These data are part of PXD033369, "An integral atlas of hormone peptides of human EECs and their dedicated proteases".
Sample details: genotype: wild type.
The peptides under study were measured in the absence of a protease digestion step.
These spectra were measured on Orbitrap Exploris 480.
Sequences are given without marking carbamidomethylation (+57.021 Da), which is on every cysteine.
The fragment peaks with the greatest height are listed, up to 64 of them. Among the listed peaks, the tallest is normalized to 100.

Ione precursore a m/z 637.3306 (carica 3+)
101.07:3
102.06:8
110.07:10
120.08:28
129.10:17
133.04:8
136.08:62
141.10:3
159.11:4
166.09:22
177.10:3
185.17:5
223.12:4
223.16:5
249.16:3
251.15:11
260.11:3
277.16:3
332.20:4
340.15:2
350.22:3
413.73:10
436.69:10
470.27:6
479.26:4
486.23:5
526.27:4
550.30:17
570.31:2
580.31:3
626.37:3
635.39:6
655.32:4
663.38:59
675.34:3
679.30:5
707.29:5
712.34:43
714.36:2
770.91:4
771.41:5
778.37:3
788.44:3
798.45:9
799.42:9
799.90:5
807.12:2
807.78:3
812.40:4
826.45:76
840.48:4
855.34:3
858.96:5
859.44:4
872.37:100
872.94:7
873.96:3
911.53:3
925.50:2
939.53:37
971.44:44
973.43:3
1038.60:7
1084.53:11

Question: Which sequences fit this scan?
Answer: HLVEALYLVCGERGFF
Estimated probability: 0.99
Alternative assignments: none found

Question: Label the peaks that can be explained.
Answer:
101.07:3 ?
102.06:8 imm(E)
110.07:10 imm(H)
120.08:28 imm(F)
129.10:17 ?
133.04:8 imm(C(cam))
136.08:62 imm(Y)
141.10:3 ?
159.11:4 ?
166.09:22 y1
177.10:3 ?
185.17:5 ?
223.12:4 ?
223.16:5 a2
249.16:3 internal LY-CO
251.15:11 b2
260.11:3 internal VC
277.16:3 internal LY
332.20:4 ?
340.15:2 ?
350.22:3 b3
413.73:10 b7 2+
436.69:10 y7 2+
470.27:6 b8 2+
479.26:4 b4
486.23:5 y8 2+
526.27:4 ?
550.30:17 b5
570.31:2 ?
580.31:3 ?
626.37:3 ?
635.39:6 a6
655.32:4 y5
663.38:59 b6
675.34:3 ?
679.30:5 ?
707.29:5 ?
712.34:43 y6
714.36:2 ?
770.91:4 b13 2+
771.41:5 b13 2+ 13C
778.37:3 ?
788.44:3 ?
798.45:9 a7
799.42:9 b14 2+
799.90:5 ?
807.12:2 ?
807.78:3 ?
812.40:4 ?
826.45:76 b7
840.48:4 ?
855.34:3 y7-NH3
858.96:5 ?
859.44:4 ?
872.37:100 y7
872.94:7 b15 2+
873.96:3 ?
911.53:3 a8
925.50:2 ?
939.53:37 b8
971.44:44 y8
973.43:3 ?
1038.60:7 b9
1084.53:11 y9